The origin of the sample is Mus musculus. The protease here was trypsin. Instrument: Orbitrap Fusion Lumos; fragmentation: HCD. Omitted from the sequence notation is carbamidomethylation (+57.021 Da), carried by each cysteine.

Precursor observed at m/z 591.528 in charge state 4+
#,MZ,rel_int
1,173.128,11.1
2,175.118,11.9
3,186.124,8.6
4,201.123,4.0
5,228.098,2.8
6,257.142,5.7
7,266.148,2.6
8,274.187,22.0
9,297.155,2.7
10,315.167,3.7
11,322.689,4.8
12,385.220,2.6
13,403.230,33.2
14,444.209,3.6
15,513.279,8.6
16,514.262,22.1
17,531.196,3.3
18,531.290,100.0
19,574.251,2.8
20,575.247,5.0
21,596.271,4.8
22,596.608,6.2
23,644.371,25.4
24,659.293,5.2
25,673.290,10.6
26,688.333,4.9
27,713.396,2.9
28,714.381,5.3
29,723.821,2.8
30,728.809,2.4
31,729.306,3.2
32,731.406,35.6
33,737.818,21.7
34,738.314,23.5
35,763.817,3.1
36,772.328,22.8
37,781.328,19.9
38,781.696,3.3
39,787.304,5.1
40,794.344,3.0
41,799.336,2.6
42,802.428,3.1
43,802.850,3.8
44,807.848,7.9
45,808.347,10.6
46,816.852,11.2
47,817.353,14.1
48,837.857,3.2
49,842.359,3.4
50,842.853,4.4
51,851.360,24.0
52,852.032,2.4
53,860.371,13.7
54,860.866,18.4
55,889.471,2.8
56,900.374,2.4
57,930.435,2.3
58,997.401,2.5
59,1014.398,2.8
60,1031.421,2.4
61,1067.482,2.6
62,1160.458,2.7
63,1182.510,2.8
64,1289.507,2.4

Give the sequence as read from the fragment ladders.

In neutral form, the 4+ precursor at m/z 591.528 has a mass of 2362.083 Da.

From a start of water plus a proton (19.018), the y ions read from the C-terminal end:
y1 175.118: +156.100 = R
y2 274.187: +99.069 = V
y3 403.230: +129.043 = E
y4 531.290: +128.060 = Q
y5 644.371: +113.081 = L/I
y6 731.406: +87.035 = S
y7 802.428: +71.022 = A
y8 889.471: +87.043 = S
From the last y ion up to MH+: 1473.62 = an unassigned stretch

Reading the b ions from the N-terminus, with a proton (1.007) as the start:
b2 186.124: +185.117 = a gap, perhaps G + K
b3 315.167: +129.043 = E
b4 444.209: +129.042 = E
b5 575.247: +131.038 = M
b6 688.333: +113.086 = L/I
b8 930.435: +242.102 = a gap, perhaps N + Q
b9 1067.482: +137.047 = H
b10 1182.510: +115.028 = D

Between the cleavages of b 1182.510 and y 889.471, by the precursor mass: 292.12 = a gap, perhaps E + Y

That gives (185.117 Da)EEML(242.102 Da)HD(292.12 Da)SASLQEVR; these steps do not settle the rest. Each L may be isoleucine.

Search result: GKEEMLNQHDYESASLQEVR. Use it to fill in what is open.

185.117 Da is GK, whose residues add up to 185.116.
242.102 Da is NQ, whose residues add up to 242.102.
292.12 Da is YE, whose residues add up to 292.106.
Total: 2362.086 Da calculated, 2362.083 Da from the precursor.

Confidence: near certain, 99%
Marked peaks: y1+ 175.118, y2+ 274.187, y3+ 403.230, y4+ 531.290, y4++ 266.148, y5+ 644.371, y5++ 322.689, y6+ 731.406, y7+ 802.428, y8+ 889.471, b2+ 186.124, b3+ 315.167, b4+ 444.209, b5+ 575.247, b6+ 688.333, b8+ 930.435, b9+ 1067.482, b10+ 1182.510, b11++ 673.290, b12++ 737.818, b13++ 781.328, b14++ 816.852, b15++ 860.371, y3-H2O+ 385.220, y4-H2O+ 513.279, y4-NH3+ 514.262, y4-H2O++ 257.142, y6-H2O+ 713.396, y6-NH3+ 714.381, b3-H2O+ 297.155, b12-H2O++ 728.809, b12-NH3++ 729.306, b13-H2O++ 772.328, b14-H2O++ 807.848, b14-NH3++ 808.347, b15-H2O++ 851.360, int SL-CO 173.128, int SL 201.123, b12++ M+1 738.314, b14++ M+1 817.353, b15++ M+1 860.866